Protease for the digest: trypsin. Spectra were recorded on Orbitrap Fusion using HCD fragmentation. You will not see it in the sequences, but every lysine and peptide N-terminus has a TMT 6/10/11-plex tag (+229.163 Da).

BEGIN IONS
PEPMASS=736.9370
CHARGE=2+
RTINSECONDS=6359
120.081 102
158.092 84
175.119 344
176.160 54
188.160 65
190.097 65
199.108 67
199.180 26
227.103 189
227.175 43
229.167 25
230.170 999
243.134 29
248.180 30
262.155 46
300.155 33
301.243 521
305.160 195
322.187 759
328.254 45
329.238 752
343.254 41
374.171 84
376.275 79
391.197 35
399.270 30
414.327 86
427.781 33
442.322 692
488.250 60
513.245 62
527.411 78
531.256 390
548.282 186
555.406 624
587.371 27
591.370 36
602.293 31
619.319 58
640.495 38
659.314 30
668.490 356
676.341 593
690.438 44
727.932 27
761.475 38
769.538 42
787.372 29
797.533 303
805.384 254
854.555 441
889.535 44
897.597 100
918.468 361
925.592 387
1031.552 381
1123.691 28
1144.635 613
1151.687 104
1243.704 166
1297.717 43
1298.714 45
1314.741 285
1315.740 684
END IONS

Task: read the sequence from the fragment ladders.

The uncharged mass of the precursor at m/z 736.9370 (2+) is 1471.859 Da.

Start at 19.018 (water plus a proton) and follow the y series from the C-terminus:
y1 175.119: +156.101 = R
y2 322.187: +147.068 = F
y4 548.282: +226.095 = a gap, perhaps E + P
y5 619.319: +71.037 = A
y6 676.341: +57.022 = G
y7 805.384: +129.043 = E
y8 918.468: +113.084 = L/I
y9 1031.552: +113.084 = L/I
y10 1144.635: +113.083 = L/I
Mass difference, last y ion to MH+: 328.23 = V with the terminal +229.16

Here is the b series, read from the N-terminus and starting from a proton (1.007):
b1 329.238: +328.231 = V with the terminal +229.16
b2 442.322: +113.084 = L/I
b3 555.406: +113.084 = L/I
b4 668.490: +113.084 = L/I
b5 797.533: +129.043 = E
b6 854.555: +57.022 = G
b7 925.592: +71.037 = A
b9 1151.687: +226.095 = a gap, perhaps E + P
The last b ion falls 303.17 short of MH+ minus water, which corresponds to a gap, perhaps F + R

That gives VLLLEGA<226.095>FR; these steps do not settle the rest. Mass does not tell L from I, so L stands for either.

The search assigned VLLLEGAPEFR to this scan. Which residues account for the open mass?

The gap of 226.095 is PE, calculated 226.095.
Total: 1471.860 Da calculated, 1471.859 Da from the precursor.

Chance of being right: 0.99
Fragment matches: 230.17: whole tag | 322.19: y2+ | 329.24: b1+ | 442.32: b2+ | 555.41: b3+ | 1144.64: y10+ | 676.34: y6+ | 301.24: a1+ | 854.56: b6+ | 531.26: y4-NH3+ | 925.59: b7+ | 1031.55: y9+ | 918.47: y8+ | 668.49: b4+ | 175.12: y1+ | 797.53: b5+ | 805.38: y7+ | 305.16: y2-NH3+ | 227.10: int. PE | 548.28: y4+ | 1151.69: b9+ | 120.08: imm F | 897.60: a7+ | 414.33: a2+ | 374.17: int. PEF | 158.09: y1-NH3+ | 527.41: a3+ | 199.11: int. PE-CO | 619.32: y5+ | 227.18: int. LL | 769.54: a5+ | 640.50: a4+ | 300.16: int. LEG | 602.29: y5-NH3+ | 659.31: y6-NH3+ | 787.37: y7-H2O+ | 243.13: int. LE | 1123.69: a9+ | 727.93: parent-H2O++ | 199.18: int. LL-CO
Likely co-fragmented peptide: IFTVAQIEDNSIQM[Oxidation]K, 3+, precursor 737.74. Ions: 376.28: y1+ | 591.37: b3+ | 690.44: b4+ | 761.48: b5+ | 889.54: b6+